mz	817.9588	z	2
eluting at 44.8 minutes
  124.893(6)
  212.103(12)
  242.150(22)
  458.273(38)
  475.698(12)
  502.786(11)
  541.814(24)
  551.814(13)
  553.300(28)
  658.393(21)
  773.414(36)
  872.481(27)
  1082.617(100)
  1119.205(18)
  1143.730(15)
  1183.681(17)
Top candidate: [Gln->pyro-Glu]-QVIQTPLVDSLPVSR
Confidence in the match: 90%
Could also be: none in contention
Modified residues: cyclisation to pyroglutamate on the N-terminus
Mass error: -0.5 ppm
Matched intensity: 78%
Bond coverage: 6 of 14
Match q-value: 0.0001
Taxon: Mus musculus
Fragment annotation:
242.150  internal IQ
458.273  y4
541.814  y10(2+)
553.300  b5
658.393  y6
773.414  y7
872.481  y8
1082.617  y10
1183.681  y11

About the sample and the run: Sample source (organism): Mus musculus. Streptavidin bead pull-down of biotinylated proteins from TurboID-MFN2 expressing cells; LC-MS/MS on Q Exactive. Sample details: strain: B16F10; material: cells; genotype: stable expression of TurboID-MFN2; extract: streptavidin pull-down of biotinylated proteins. Cleavage enzyme: trypsin. Peptides were fragmented with HCD and the spectra were recorded on Q Exactive.